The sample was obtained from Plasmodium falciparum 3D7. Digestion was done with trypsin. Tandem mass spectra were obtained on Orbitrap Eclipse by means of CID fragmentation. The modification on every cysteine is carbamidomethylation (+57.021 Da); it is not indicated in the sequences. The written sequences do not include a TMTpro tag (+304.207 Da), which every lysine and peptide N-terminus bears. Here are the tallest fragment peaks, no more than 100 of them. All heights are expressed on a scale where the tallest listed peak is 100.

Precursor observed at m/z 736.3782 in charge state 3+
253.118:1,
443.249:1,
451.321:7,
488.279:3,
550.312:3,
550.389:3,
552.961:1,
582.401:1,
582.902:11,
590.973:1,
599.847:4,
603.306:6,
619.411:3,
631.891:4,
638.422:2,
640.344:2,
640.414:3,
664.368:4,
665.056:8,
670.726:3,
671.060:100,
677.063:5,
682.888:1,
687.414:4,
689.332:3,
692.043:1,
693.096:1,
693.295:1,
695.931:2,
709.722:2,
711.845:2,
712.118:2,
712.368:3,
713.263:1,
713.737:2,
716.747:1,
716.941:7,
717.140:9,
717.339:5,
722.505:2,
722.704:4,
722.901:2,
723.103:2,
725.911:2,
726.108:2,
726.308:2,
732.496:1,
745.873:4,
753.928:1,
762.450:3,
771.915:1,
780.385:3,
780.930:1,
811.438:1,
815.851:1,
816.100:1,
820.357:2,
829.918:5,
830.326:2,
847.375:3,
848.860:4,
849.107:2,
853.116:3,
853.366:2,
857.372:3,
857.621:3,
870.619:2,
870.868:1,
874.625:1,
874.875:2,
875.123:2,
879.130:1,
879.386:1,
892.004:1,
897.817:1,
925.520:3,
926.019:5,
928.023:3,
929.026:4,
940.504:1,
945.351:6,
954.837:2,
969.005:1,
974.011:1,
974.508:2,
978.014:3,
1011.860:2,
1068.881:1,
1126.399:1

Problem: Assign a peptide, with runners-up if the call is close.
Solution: {"NS(+79.97)DEDKIS(+79.97)VK": "high, 99%"}

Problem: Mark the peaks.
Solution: [(451.321, "y1"), (488.279, "b2-H3PO4"), (550.389, "y2"), (582.902, "y5-H3PO4(2+)"), (603.306, "b3-H3PO4"), (619.411, "y3-H3PO4"), (631.891, "y5(2+)"), (640.344, "b6-H3PO4(2+)"), (640.414, "y6-H3PO4(2+)"), (689.332, "b6(2+)"), (732.496, "y4-H3PO4"), (745.873, "b7(2+)"), (753.928, "y7(2+)"), (762.450, "y8-H3PO4(2+)"), (780.385, "b8-H3PO4(2+)"), (811.438, "y8(2+)"), (829.918, "b9-H3PO4(2+)"), (830.326, "b4"), (847.375, "b5-H3PO4"), (945.351, "b5")]